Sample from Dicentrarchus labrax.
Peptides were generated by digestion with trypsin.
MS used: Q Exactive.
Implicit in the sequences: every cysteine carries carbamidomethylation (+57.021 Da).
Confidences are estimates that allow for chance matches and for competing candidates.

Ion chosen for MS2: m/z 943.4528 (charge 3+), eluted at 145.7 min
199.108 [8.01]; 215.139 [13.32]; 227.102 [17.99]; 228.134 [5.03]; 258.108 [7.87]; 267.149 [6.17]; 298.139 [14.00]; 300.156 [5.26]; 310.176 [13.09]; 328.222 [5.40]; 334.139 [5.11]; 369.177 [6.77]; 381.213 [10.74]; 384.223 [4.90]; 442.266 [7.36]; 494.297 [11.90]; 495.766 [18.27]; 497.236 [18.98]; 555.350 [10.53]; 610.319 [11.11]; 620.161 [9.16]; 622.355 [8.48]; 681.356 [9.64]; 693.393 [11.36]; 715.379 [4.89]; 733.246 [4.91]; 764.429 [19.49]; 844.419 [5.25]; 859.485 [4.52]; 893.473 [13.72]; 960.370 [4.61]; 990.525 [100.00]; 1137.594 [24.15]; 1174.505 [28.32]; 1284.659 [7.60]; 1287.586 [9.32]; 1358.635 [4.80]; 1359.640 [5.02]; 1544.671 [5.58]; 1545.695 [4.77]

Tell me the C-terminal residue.
K, lysine.

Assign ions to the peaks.
y2 +YK (310.176), y3 +A (381.213), y4 +I (494.297), y5 +Q (622.355), y6 +A (693.393), y7 +A (764.429), y8 +E (893.473), y9 +P (990.525), y9++ (495.766), y10 +F (1137.594), y11 +F (1284.659), b2 +TL (215.139), b3 +L (328.222), b4 +N (442.266), b5 +L (555.350), b6 +C (715.379), b11 (1174.505), b12 +L (1287.586), b13 +A (1358.635), int. PE-CO (199.108), int. PE (227.102), int. LN (228.134), int. AGE (258.108), int. PEA (298.139), int. DLA (300.156), int. GEF (334.139), int. PEAA (369.177), int. AAQI (384.223), int. PEAAQ (497.236), int. PEAAQI (610.319), b13 isotope (1359.640)

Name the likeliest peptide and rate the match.
- TLLNLCGGDDDLAGEFFPEAAQIAYK 0.99

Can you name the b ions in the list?
b2, b3, b4, b5, b6, b11, b12 and b13.

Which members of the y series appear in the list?
y2, y3, y4, y5, y6, y7, y8, y9, y10 and y11.